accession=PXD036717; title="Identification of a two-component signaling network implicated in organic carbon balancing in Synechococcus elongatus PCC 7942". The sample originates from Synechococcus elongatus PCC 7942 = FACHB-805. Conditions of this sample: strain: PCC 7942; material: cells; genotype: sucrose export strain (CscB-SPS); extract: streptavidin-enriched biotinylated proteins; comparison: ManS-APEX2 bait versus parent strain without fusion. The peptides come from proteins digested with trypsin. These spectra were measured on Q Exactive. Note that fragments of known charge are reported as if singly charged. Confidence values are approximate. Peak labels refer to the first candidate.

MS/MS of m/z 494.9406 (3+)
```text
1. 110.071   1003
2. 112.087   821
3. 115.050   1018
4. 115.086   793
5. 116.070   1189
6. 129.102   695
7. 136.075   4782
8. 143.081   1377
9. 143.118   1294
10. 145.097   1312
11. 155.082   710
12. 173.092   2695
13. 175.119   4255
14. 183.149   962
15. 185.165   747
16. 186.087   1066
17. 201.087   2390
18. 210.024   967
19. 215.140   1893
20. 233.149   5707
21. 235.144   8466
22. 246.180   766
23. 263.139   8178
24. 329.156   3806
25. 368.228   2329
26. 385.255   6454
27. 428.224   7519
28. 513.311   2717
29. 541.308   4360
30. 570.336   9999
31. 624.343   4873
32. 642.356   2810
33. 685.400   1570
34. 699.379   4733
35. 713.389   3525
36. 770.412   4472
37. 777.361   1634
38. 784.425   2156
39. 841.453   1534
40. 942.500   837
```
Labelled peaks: 175.119 -> y(1), 385.255 -> y(3), 513.311 -> y(4), 570.336 -> y(5), 699.379 -> y(6), 770.412 -> y(7), 841.453 -> y(8), 942.500 -> y(9), 329.156 -> b(3), 428.224 -> b(4), 541.308 -> b(5), 642.356 -> b(6), 713.389 -> b(7), 784.425 -> b(8), 368.228 -> y(3)-NH3, 624.343 -> b(6)-H2O, 685.400 -> a(7), 115.086 -> int AA-CO, 143.081 -> int AA, 145.097 -> int TA-CO, 155.082 -> int TA-H2O, 173.092 -> int TA, 186.087 -> int GQ, 201.087 -> int AE, 215.140 -> int IT, 112.087 -> imm. R-NH3
Proposed peptide: RGDVITAAEGQPIR (almost certain)
Mods: none; Molecular formula: C62H107N21O21; Monoisotopic mass: 1481.7950 Da; Matched intensity: 68%; Bond coverage: 10 of 13; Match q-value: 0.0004; Protein: PDZ/DHR/GLGF (Synpcc7942_1101, Q31P88); Position in protein: 329-342